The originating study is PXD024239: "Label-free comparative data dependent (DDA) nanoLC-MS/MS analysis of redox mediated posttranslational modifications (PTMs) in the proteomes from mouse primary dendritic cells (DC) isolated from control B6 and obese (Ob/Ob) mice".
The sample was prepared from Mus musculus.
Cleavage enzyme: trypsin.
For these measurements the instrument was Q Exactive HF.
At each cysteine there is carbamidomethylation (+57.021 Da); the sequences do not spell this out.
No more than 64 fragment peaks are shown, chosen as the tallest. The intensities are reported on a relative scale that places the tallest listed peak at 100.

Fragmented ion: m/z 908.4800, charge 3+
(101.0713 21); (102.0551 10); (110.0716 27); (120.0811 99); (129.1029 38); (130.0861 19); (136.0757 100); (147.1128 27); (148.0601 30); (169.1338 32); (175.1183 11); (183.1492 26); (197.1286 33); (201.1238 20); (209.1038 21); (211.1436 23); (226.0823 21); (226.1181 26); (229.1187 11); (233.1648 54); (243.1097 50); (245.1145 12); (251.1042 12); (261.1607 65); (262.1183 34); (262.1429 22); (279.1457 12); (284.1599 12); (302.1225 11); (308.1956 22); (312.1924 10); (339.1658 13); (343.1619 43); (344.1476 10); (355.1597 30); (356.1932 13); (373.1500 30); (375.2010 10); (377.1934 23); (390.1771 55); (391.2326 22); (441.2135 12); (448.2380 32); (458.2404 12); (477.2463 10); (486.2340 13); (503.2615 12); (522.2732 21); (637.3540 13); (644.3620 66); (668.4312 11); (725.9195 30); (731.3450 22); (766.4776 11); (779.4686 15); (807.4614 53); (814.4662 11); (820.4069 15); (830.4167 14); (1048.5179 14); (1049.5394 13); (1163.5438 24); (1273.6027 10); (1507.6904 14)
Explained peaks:
- immonium Q, 101.0713
- immonium E, 102.0551
- immonium H, 110.0716
- y1-H2O, 129.1029
- y1-NH3, 130.0861
- y1, 147.1128
- b2, 209.1038
- y2-NH3, 245.1145
- y2, 262.1429
- int(PVS), 284.1599
- int(LPP), 308.1956
- int(PLT), 312.1924
- int(EVN), 343.1619
- int(PQE), 355.1597
- b4, 377.1934
- y4, 448.2380
- int(PPLTID), 637.3540
- y6, 644.3620
- y14^2, 725.9195
- b7, 731.3450
- y8, 814.4662
- b8, 830.4167
- b12, 1273.6027
ID: HAPAPQEVNSELPPLTIDGIPVSVDK
Chance of being right: 90%
Bond coverage: 10 of 25
Protein's organism: Mus musculus
Observed mass: 2722.418 Da